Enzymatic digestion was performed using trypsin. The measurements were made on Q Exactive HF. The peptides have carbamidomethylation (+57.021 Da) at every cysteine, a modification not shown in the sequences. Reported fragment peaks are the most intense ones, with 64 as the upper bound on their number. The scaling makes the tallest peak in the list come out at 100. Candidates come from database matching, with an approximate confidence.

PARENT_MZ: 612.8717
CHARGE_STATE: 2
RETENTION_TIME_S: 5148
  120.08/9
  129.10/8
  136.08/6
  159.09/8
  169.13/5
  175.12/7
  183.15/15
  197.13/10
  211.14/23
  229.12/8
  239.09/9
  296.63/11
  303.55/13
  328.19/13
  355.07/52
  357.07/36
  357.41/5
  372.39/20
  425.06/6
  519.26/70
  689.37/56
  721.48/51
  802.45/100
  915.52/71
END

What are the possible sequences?
VPLILGIWGEK
Match confidence: 99%

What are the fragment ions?
- 519.26: y4+
- 689.37: y6+
- 802.45: y7+
- 915.52: y8+
- 197.13: b2+
- 129.10: y1-H2O+
- 169.13: a2+
- 183.15: internal PL-CO
- 211.14: internal PL
- 159.09: imm. W